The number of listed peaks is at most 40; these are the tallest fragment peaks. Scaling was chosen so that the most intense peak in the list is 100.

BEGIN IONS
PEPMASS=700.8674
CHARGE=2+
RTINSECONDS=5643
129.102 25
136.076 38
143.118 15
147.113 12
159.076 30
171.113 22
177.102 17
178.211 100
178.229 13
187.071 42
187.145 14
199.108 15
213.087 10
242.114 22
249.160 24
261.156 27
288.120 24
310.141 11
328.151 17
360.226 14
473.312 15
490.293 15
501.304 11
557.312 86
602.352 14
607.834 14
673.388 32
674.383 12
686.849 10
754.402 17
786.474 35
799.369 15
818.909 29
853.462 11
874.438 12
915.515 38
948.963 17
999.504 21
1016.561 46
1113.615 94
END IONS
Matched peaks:
147.113	y1+ +K
261.156	y2+ +N
360.226	y3+ +V
473.312	y4+ +L
602.352	y5+ +E
673.388	y6+ +A
786.474	y7+ +L
915.515	y8+ +E
1016.561	y9+ +T
1113.615	y10+ +P
557.312	y10++
607.834	y11++ +T
187.071	b2+ +DA
288.120	b3+ +T
129.102	y1-H2O+
159.076	a2+
171.113	internal TP-CO
199.108	internal TP
310.141	internal PTE-H2O
328.151	internal PTE
Shortlist: {"DATPTELAELVNK": "99%"}
Modifications: none; Monoisotopic mass: 1399.7195 Da; Mass error: +0.6 ppm; Precursor neutral mass: 1399.720 Da

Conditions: Source organism: Macaca mulatta. Protein digestion was performed with trypsin. Data were collected with HCD fragmentation on Orbitrap Fusion Lumos.